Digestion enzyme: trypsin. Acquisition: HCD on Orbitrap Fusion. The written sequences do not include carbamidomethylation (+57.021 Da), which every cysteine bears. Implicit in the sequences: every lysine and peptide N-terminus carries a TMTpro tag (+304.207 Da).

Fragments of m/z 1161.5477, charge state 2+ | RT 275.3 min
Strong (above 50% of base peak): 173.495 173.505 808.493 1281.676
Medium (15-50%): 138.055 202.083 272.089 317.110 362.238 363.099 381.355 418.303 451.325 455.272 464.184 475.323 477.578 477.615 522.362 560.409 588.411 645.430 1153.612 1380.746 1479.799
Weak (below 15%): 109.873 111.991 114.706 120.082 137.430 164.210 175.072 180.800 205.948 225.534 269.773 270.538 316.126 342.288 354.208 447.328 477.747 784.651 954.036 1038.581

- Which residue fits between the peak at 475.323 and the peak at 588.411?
  The match is leucine or isoleucine (L/I): gap 113.088, residue mass 113.084.

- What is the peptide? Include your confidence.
    GILGYTEDQVVSCDFNSN 99%

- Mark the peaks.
  120.082 Imm-F, 202.083 y2-H2O, 316.126 y3-H2O, 317.110 y3-NH3, 362.238 b1, 363.099 int. SCD, 447.328 a2, 464.184 y4-NH3, 475.323 b2, 560.409 a3, 588.411 b3, 645.430 b4, 808.493 b5, 1038.581 b7, 1153.612 b8, 1281.676 b9, 1380.746 b10, 1479.799 b11

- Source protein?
  Glyceraldehyde-3-phosphate dehydrogenase (Gapdh, P16858), residues 270 to 287; number of other genes with the same peptide: 4.

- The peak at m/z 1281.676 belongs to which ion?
  The ion b9 gives the peak at m/z 1281.676; it corresponds to the first 9 residues (GILGYTEDQ), charge 1+.

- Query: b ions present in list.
  b1, b2, b3, b4, b5, b7, b8, b9, b10 and b11.